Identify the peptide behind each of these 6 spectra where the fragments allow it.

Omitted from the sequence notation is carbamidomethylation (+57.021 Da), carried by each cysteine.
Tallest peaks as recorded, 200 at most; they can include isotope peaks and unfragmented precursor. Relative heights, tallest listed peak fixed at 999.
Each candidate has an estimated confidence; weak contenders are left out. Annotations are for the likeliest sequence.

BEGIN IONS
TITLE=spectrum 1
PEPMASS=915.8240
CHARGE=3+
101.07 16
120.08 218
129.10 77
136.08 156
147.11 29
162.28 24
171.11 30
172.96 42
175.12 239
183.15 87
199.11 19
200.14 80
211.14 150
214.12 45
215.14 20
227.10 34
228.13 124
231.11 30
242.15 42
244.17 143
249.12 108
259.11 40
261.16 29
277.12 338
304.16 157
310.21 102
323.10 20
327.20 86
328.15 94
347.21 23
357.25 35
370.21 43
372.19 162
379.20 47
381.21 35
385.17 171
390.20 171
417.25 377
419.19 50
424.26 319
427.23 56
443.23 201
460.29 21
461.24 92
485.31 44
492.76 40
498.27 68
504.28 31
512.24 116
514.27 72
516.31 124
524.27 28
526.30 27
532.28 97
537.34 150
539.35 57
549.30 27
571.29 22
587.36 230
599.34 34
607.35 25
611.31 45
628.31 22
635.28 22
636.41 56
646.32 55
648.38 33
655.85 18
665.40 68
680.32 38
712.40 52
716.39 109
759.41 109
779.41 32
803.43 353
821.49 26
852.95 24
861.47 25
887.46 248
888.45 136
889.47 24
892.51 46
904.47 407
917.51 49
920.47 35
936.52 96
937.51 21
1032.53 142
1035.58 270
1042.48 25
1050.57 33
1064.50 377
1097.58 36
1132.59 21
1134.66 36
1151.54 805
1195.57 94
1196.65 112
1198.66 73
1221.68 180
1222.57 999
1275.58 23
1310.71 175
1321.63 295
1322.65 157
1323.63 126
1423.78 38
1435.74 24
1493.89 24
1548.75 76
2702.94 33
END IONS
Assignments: 175.12 (y(1) +R), 304.16 (y(2) +E), 417.25 (y(3) +L), 516.31 (y(4) +V), 587.36 (y(5) +A), 716.39 (y(6) +E), 803.43 (y(7) +S), 904.47 (y(8) +T), 1064.50 (y(9) +C), 1151.54 (y(10) +S), 1222.57 (y(11) +A), 1321.63 (y(12) +V), 1548.75 (y(14) +NI), 277.12 (b(2) +EF), 390.20 (b(3) +I), 461.24 (b(4) +A), 532.28 (b(5) +A), 646.32 (b(7) +GG), 759.41 (b(8) +L), 887.46 (b(9) +Q), 1310.71 (b(13)), 1423.78 (b(14) +I), 259.11 (b(2)-18), 372.19 (b(3)-18), 443.23 (b(4)-18), 514.27 (b(5)-18), 571.29 (b(6)-18), 628.31 (b(7)-18), 249.12 (a(2)), 504.28 (a(5)), 171.11 (int(GL)), 183.15 (int(PL-28)), 200.14 (int(NI-28)), 211.14 (int(PL)), 214.12 (int(VN)), 228.13 (int(NI)), 242.15 (int(LQ)), 261.16 (int(FI)), 310.21 (int(PLV)), 327.20 (int(LVN)), 424.26 (int(PLVN)), 537.34 (int(PLVNI)), 636.41 (int(PLVNIV)), 101.07 (Q immonium), 120.08 (F immonium)
Ranked matches:
- EFIAAGGLQPLVNIVASCTSEAVLER isolated at M+1 - 90%
Neutral mass: 2744.450 Da (M+1 peak) | Order taken from the database: E1-F2, P10-V12

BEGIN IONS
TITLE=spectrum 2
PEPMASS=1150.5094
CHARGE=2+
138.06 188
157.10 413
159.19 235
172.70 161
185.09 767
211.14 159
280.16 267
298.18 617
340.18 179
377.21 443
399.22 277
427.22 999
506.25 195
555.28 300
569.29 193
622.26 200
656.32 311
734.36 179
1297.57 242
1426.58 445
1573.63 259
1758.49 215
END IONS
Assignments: none
Ranked matches: unknown
Neutral mass: 2299.004 Da

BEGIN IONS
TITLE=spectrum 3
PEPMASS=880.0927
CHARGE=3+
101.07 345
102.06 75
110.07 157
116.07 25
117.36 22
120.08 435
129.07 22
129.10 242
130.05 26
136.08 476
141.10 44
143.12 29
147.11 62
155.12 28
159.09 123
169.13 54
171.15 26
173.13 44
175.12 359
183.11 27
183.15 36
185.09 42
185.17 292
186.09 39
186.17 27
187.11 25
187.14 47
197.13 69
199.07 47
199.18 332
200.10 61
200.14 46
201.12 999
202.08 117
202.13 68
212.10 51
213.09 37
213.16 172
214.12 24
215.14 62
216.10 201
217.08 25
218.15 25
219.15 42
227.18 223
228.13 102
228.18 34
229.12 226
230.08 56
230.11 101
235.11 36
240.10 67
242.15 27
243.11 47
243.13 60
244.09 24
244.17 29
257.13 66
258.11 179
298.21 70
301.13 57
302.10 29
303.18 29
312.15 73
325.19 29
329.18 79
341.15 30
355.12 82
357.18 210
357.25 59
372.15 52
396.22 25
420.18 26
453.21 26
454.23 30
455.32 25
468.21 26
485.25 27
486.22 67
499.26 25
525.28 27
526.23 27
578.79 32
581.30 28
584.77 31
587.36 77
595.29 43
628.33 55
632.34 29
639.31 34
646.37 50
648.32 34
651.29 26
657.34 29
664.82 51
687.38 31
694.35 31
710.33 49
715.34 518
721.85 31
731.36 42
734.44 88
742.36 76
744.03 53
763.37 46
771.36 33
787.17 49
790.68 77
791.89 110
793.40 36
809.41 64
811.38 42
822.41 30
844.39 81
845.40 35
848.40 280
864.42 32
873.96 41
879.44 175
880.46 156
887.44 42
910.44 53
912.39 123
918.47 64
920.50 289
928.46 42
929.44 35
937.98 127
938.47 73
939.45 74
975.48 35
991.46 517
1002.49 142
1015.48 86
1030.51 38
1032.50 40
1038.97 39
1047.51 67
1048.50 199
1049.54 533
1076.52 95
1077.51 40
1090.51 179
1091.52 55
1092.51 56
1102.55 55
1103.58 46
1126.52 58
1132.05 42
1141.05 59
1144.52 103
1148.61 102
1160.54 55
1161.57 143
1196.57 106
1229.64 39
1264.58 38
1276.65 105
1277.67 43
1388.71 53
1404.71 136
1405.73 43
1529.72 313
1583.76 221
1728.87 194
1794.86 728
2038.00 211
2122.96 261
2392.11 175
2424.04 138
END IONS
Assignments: 175.12 (y(1) +R), 587.36 (y(5)), 734.44 (y(6) +F), 920.50 (y(7) +W), 1049.54 (y(8) +E), 525.28 (y(8)(2+)), 1148.61 (y(9) +V), 1276.65 (y(10) +Q), 1404.71 (y(11) +Q), 809.41 (y(13)(2+) +NV), 937.98 (y(15)(2+) +EQ), 2038.00 (y(16) +Y), 1076.52 (y(17)(2+) +N), 1141.05 (y(18)(2+) +E), 229.12 (b(2) +DI), 357.18 (b(3) +Q), 486.22 (b(4) +E), 200.14 (y(3)-17(2+)), 694.35 (y(11)-17(2+)), 1728.87 (y(14)-17), 929.44 (y(15)-17(2+)), 1132.05 (y(18)-18(2+)), 2392.11 (y(19)-17), 1196.57 (y(19)-17(2+)), 468.21 (b(4)-18), 201.12 (a(2)), 329.18 (a(3)), 372.15 (int(QEN)), 101.07 (Q immonium), 102.06 (E immonium), 120.08 (F immonium), 136.08 (Y immonium), 159.09 (W immonium), 202.13 (a(2) 13C)
Ranked matches:
- DIQENYEQNVQQVEWFGNLKR isolated at M+1 - 99%
Neutral mass: 2637.256 Da (M+1 peak) | Order taken from the database: D1-I2, E7-Q8, N9-V10, G17-K20

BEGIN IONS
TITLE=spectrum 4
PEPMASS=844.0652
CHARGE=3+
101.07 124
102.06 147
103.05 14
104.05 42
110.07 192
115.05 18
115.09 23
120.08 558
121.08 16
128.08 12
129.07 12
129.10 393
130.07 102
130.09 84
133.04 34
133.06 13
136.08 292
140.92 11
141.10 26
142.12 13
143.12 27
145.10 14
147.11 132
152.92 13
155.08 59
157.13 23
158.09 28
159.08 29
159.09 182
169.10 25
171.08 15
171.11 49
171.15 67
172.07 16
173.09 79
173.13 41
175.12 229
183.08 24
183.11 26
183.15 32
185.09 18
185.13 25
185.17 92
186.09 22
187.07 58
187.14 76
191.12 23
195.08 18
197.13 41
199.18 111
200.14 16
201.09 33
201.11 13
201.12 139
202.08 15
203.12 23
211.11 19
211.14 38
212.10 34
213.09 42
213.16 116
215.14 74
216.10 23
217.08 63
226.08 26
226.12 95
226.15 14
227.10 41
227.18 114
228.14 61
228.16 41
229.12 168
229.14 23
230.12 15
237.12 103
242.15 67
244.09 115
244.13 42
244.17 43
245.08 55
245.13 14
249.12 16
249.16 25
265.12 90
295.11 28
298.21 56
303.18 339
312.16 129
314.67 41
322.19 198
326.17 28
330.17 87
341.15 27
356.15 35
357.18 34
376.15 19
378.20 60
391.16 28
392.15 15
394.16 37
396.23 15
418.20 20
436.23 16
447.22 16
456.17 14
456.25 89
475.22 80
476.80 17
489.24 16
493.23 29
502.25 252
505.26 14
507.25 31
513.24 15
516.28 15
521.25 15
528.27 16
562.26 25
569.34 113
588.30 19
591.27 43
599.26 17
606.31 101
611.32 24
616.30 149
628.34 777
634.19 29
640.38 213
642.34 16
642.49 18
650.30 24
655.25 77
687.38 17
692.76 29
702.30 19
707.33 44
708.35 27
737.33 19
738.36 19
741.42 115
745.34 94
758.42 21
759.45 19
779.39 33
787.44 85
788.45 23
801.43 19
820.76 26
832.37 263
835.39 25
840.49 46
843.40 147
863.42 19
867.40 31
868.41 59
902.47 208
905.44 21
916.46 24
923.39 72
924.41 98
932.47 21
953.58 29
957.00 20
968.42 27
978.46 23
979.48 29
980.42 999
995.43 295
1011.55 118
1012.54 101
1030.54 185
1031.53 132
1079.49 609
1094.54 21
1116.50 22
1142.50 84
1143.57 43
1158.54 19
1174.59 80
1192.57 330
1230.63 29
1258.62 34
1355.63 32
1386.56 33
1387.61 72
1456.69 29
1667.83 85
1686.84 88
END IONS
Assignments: 147.11 (y(1) +K), 502.25 (y(4) +PEE), 616.30 (y(5) +N), 745.34 (y(6) +E), 832.37 (y(7) +S), 995.43 (y(8) +Y), 1142.50 (y(9) +F), 1386.56 (y(11) +DE), 456.25 (b(4)), 569.34 (b(5) +I), 640.38 (b(6) +A), 787.44 (b(7) +F), 902.47 (b(8) +D), 1030.54 (b(9) +Q), 1258.62 (b(11) +ID), 129.10 (y(1)-18), 130.09 (y(1)-17), 599.26 (y(5)-17), 1012.54 (b(9)-18), 759.45 (a(7)), 341.15 (int(ENP)), 356.15 (int(PEE)), 357.18 (int(DQI)), 391.16 (int(FDQ)), 392.15 (int(DEF)), 447.22 (int(IAFD)), 101.07 (Q immonium), 102.06 (E immonium), 120.08 (F immonium), 136.08 (Y immonium), 121.08 (F immonium 13C)
Ranked matches:
- RVAEIAFDQIDEFYSENPEEK isolated at M+1 - 99%
Neutral mass: 2529.174 Da (M+1 peak) | Order taken from the database: R1-E4, P18-E20

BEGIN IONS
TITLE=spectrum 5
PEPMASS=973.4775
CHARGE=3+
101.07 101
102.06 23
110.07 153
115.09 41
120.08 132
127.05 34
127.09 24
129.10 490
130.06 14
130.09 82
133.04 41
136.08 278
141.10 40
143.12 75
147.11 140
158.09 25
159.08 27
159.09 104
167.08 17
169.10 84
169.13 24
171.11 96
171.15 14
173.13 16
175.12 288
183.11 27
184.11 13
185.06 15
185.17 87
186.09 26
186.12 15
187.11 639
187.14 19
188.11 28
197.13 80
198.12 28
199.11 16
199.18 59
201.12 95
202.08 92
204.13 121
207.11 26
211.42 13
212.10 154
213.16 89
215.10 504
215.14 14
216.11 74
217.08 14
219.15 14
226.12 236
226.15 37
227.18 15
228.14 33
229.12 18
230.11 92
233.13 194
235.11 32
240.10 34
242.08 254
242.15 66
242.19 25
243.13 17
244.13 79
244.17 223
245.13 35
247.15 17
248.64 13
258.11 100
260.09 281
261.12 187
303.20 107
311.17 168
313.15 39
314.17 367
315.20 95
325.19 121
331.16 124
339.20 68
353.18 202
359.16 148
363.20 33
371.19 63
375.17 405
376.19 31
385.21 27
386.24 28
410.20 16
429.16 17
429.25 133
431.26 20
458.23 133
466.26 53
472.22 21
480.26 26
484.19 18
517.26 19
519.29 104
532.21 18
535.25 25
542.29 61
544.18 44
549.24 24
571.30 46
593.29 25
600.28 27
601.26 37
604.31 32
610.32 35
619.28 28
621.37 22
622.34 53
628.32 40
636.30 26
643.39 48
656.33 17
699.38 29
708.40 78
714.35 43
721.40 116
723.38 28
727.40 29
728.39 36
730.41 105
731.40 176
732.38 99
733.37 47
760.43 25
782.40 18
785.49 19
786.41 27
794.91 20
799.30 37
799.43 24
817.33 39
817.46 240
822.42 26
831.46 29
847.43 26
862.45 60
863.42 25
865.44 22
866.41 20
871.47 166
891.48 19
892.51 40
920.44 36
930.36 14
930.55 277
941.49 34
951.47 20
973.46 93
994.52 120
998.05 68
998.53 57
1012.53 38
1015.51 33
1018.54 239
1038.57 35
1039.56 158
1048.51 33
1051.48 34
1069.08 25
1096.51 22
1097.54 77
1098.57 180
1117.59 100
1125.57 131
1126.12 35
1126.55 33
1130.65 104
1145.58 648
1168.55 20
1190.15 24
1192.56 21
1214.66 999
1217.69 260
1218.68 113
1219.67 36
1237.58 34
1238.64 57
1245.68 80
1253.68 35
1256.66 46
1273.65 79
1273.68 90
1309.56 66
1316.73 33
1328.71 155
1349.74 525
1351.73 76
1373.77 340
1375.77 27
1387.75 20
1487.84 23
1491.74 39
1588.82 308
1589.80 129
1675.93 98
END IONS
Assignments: 147.11 (y(1) +K), 244.17 (y(2) +P), 315.20 (y(3) +A), 386.24 (y(4) +A), 730.41 (y(8)), 831.46 (y(9) +T), 994.52 (y(10) +Y), 1125.57 (y(11) +M), 1238.64 (y(12) +I), 1351.73 (y(13) +L), 202.08 (b(2) +SN), 535.25 (b(5) +LGY), 636.30 (b(6) +T), 129.10 (y(1)-18), 130.09 (y(1)-17), 226.15 (y(2)-18), 185.06 (b(2)-17), 619.28 (b(6)-17), 133.04 (C(cam) immonium), 136.08 (Y immonium), 731.40 (y(8) 13C)
Ranked matches:
- SNLGYTIPGNCDTTALIMYTSGTVAAPK isolated at M+2 - 85%
Neutral mass: 2917.411 Da (M+2 peak) | Order taken from the database: S1-N2, L3-Y5, I7-A15, S21-V24

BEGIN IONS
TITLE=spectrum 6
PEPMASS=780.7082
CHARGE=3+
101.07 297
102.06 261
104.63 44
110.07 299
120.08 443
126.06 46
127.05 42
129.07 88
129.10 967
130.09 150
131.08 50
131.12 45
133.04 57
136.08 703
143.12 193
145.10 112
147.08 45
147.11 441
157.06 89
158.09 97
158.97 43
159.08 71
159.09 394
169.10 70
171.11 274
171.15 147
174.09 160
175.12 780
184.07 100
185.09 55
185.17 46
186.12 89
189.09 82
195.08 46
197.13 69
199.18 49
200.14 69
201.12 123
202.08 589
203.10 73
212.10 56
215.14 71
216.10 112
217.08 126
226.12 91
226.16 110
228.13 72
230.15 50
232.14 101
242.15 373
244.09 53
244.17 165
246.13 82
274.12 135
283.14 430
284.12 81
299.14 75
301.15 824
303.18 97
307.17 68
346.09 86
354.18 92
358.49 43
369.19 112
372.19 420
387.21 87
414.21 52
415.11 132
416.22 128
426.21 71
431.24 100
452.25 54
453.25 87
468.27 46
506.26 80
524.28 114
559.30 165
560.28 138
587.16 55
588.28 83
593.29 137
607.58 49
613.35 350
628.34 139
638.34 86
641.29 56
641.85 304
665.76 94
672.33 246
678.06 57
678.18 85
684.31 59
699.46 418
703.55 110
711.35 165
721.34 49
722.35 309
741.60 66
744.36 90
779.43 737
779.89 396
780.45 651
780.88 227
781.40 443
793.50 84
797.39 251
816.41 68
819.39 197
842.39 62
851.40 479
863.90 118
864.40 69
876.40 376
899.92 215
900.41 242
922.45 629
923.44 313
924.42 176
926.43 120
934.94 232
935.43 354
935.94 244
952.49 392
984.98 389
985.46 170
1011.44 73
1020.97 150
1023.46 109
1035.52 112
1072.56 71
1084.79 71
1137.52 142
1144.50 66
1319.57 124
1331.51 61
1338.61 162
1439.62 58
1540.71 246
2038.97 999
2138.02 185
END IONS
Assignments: 175.12 (y(1) +R), 369.19 (y(3) +GH), 506.26 (y(4) +H), 593.29 (y(5) +S), 819.39 (y(7) +PE), 876.40 (y(8) +G), 1023.46 (y(9) +F), 1137.52 (y(10) +N), 1338.61 (y(12) +SN), 1439.62 (y(13) +T), 863.90 (y(16)(2+) +SSI), 934.94 (y(18)(2+) +AA), 2038.97 (y(20) +AV), 2138.02 (y(21) +V), 202.08 (b(2) +NS), 301.15 (b(3) +V), 372.19 (b(4) +A), 158.09 (y(1)-17), 926.43 (y(18)-17(2+)), 184.07 (b(2)-18), 283.14 (b(3)-18), 284.12 (b(3)-17), 354.18 (b(4)-18), 453.25 (b(5)-18), 524.28 (b(6)-18), 174.09 (a(2)), 242.15 (int(AVA)), 102.06 (E immonium), 110.07 (H immonium), 120.08 (F immonium), 864.40 (y(16)(2+) 13C)
Ranked matches:
- NSVAVAASSITSNNFGPESHGHR isolated at M+1 - 70%
- NSVAVAASSITSN(+0.98)NFGPESHGHR - 25%
The 1 Da shift has two readings: isotope or deamidation.
Neutral mass: 2339.103 Da (M+1 peak)

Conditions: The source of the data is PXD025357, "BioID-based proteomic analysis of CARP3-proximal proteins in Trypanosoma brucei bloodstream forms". Species: Trypanosoma brucei. The enzyme used for digestion was trypsin. Instrument for these spectra: Q Exactive. Fragment m/z values are singly charged equivalents where a charge could be assigned, and as recorded otherwise.